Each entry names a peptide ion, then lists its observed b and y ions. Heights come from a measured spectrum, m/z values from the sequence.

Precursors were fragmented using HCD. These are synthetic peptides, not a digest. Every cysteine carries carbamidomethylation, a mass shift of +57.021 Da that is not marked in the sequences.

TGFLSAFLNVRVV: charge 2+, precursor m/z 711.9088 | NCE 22
```
159.076[0.05] (b2)
217.155[0.15] (y2)
306.145[0.76] (b3)
373.256[1.00] (y3)
419.229[0.40] (b4)
472.324[0.42] (y4)
506.261[0.18] (b5)
577.298[0.30] (b6)
586.367[0.67] (y5)
603.835[0.53] (b11^2+)
632.874[0.22] (y11^2+)
653.369[0.57] (b12^2+)
699.451[0.41] (y6)
724.366[0.19] (b7)
837.451[0.26] (b8)
846.520[0.56] (y7)
917.557[0.49] (y8)
951.493[0.23] (b9)
1004.589[0.88] (y9)
1050.562[0.42] (b10)
1117.673[0.33] (y10)
```

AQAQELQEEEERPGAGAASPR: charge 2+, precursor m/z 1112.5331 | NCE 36
```
175.119[0.23] (y1)
200.103[0.83] (b2)
271.140[0.29] (b3)
272.172[0.25] (y2)
359.204[0.11] (y3)
399.199[0.11] (b4)
430.241[0.11] (y4)
470.260[0.22] (y10^2+)
501.278[0.04] (y5)
528.241[0.22] (b5)
534.781[0.18] (y11^2+)
558.299[0.10] (y6)
599.302[0.18] (y12^2+)
629.337[0.05] (y7)
641.325[0.10] (b6)
663.823[0.21] (y13^2+)
686.358[0.08] (y8)
728.345[0.06] (y14^2+)
769.384[0.08] (b7)
783.411[1.00] (y9)
792.374[0.05] (y15^2+)
848.916[0.18] (y16^2+)
898.427[0.05] (b8)
913.437[0.04] (y17^2+)
939.512[0.11] (y10)
977.467[0.05] (y18^2+)
1012.985[0.06] (y19^2+)
1068.554[0.12] (y11)
1197.597[0.06] (y12)
1285.554[0.04] (b11)
1441.655[0.10] (b12)
1952.894[0.05] (b19)
```

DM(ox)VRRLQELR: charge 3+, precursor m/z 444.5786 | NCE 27
```
175.119[0.25] (y1)
263.070[0.14] (b2)
288.203[1.00] (y2)
337.674[0.11] (b5^2+)
407.748[0.19] (y6^2+)
417.246[0.39] (y3)
458.245[0.03] (b7^2+)
522.766[0.64] (b8^2+)
545.304[0.14] (y4)
579.308[0.17] (b9^2+)
658.388[0.08] (y5)
```

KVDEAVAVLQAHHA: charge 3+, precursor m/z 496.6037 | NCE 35
```
182.590[0.01] (y3^2+)
218.109[0.04] (y4^2+)
227.114[1.00] (y2)
228.171[0.04] (b2)
272.142[0.01] (b5^2+)
282.138[0.07] (y5^2+)
321.676[0.08] (b6^2+)
338.680[0.31] (y6^2+)
343.198[0.10] (b3)
357.195[0.12] (b7^2+)
364.173[0.53] (y3)
388.214[0.09] (y7^2+)
406.729[0.03] (b8^2+)
423.733[0.05] (y8^2+)
435.210[0.50] (y4)
472.240[0.10] (b4)
543.277[0.51] (b5)
563.268[0.43] (y5)
642.346[0.49] (b6)
676.353[0.60] (y6)
713.383[0.72] (b7)
775.421[0.15] (y7)
812.451[0.29] (b8)
846.458[0.15] (y8)
925.535[0.03] (b9)
945.526[0.02] (y9)
```

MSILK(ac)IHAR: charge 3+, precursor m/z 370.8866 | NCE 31
```
175.119[0.24] (y1)
192.111[0.04] (y3^2+)
219.080[0.08] (b2)
246.156[0.30] (y2)
248.653[0.03] (y4^2+)
333.706[0.30] (y5^2+)
383.215[0.62] (y3)
390.248[0.44] (y6^2+)
446.790[0.04] (y7^2+)
490.306[0.03] (y8^2+)
496.299[1.00] (y4)
666.405[0.92] (y5)
779.489[0.89] (y6)
```

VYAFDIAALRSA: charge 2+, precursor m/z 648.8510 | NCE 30
```
177.087[0.03] (y2)
263.139[0.98] (b2)
333.188[0.15] (y3)
334.176[0.51] (b3)
446.272[0.13] (y4)
481.245[0.02] (b4)
517.309[0.32] (y5)
588.346[0.74] (y6)
596.271[0.09] (b5)
701.430[0.42] (y7)
709.356[0.01] (b6)
816.457[0.65] (y8)
963.526[0.61] (y9)
964.514[0.23] (b9)
1034.563[1.00] (y10)
1120.615[0.02] (b10)
1197.626[0.10] (y11)
```

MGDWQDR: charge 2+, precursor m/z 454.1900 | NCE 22
```
175.119[0.05] (y1)
189.069[0.15] (b2)
290.146[0.06] (y2)
302.646[0.02] (y4^2+)
304.096[0.13] (b3)
360.159[0.02] (y5^2+)
388.670[0.02] (y6^2+)
418.204[0.15] (y3)
490.175[0.02] (b4)
604.284[0.24] (y4)
618.234[0.01] (b5)
719.311[0.33] (y5)
733.261[0.01] (b6)
776.332[1.00] (y6)
```

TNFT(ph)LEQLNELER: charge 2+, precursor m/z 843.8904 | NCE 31
```
175.119[0.16] (y1)
216.098[0.49] (b2)
304.162[0.08] (y2)
363.166[0.09] (b3)
417.246[0.10] (y3)
546.288[0.10] (y4)
660.331[0.32] (y5)
773.415[0.32] (y6)
901.474[0.60] (y7)
1030.516[1.00] (y8)
1143.600[0.29] (y9)
1324.614[0.03] (y10)
```

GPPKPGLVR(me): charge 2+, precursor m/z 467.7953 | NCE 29
```
155.081[0.39] (b2)
189.135[0.07] (y1)
252.134[0.09] (b3)
380.229[0.05] (b4)
390.758[0.03] (y7^2+)
439.285[0.16] (y8^2+)
458.309[0.03] (y4)
555.361[0.91] (y5)
683.456[0.14] (y6)
746.456[0.02] (b8)
780.509[1.00] (y7)
```

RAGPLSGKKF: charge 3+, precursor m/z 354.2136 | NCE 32
```
166.086[0.02] (y1)
228.146[0.01] (b2)
283.668[0.01] (y5^2+)
285.167[1.00] (b3)
294.181[0.10] (y2)
382.220[0.04] (b4)
422.276[0.02] (y3)
479.298[0.02] (y4)
495.304[0.04] (b5)
566.330[0.07] (y5)
679.414[0.01] (y6)
767.452[0.01] (b8)
```

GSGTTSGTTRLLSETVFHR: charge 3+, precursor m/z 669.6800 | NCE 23
```
145.061[0.03] (b2)
175.119[0.03] (y1)
303.130[0.20] (b4)
312.178[0.05] (y2)
330.185[0.03] (y5^2+)
404.178[0.08] (b5)
438.222[0.05] (y7^2+)
453.717[0.03] (b10^2+)
459.246[0.13] (y3)
491.210[0.07] (b6)
494.764[0.02] (y8^2+)
510.259[0.13] (b11^2+)
558.315[0.12] (y4)
566.801[0.15] (b12^2+)
610.318[0.03] (b13^2+)
629.357[0.02] (y10^2+)
659.362[0.14] (y5)
674.839[0.08] (b14^2+)
679.881[0.10] (y11^2+)
725.363[0.07] (b15^2+)
730.404[0.10] (y12^2+)
758.915[0.64] (y13^2+)
788.405[0.08] (y6)
802.431[0.96] (y14^2+)
852.955[1.00] (y15^2+)
875.437[0.38] (y7)
903.479[0.09] (y16^2+)
931.990[0.34] (y17^2+)
1019.512[0.03] (b11)
1132.596[0.02] (b12)
```

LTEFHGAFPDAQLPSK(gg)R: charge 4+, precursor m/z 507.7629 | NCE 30
```
175.119[0.03] (y1)
215.139[0.04] (b2)
301.174[0.25] (y4^2+)
357.716[0.02] (y5^2+)
417.257[0.02] (y2)
452.222[0.02] (b8^2+)
500.748[0.01] (b9^2+)
504.289[0.09] (y3)
558.261[0.13] (b10^2+)
563.304[0.02] (y9^2+)
593.780[0.06] (b11^2+)
601.342[1.00] (y4)
628.309[0.01] (b5)
657.809[0.02] (b12^2+)
714.426[0.10] (y5)
756.367[0.06] (b7)
842.484[0.01] (y6)
903.436[0.16] (b8)
1115.516[0.04] (b10)
1186.553[0.03] (b11)
```

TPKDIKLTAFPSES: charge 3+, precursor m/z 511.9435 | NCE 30
```
106.050[1.00] (y1)
199.108[0.11] (b2)
235.092[0.07] (y2)
322.124[0.02] (y3)
327.203[0.09] (b3)
342.208[0.03] (b6^2+)
398.750[0.05] (b7^2+)
419.177[0.13] (y4)
442.230[0.19] (b4)
449.274[0.05] (b8^2+)
484.792[0.18] (b9^2+)
555.314[0.22] (b5)
558.327[0.67] (b10^2+)
606.853[0.11] (b11^2+)
650.369[0.24] (b12^2+)
683.409[0.07] (b6)
714.890[0.11] (b13^2+)
796.493[0.04] (b7)
897.540[0.03] (b8)
968.578[0.03] (b9)
1115.646[0.13] (b10)
```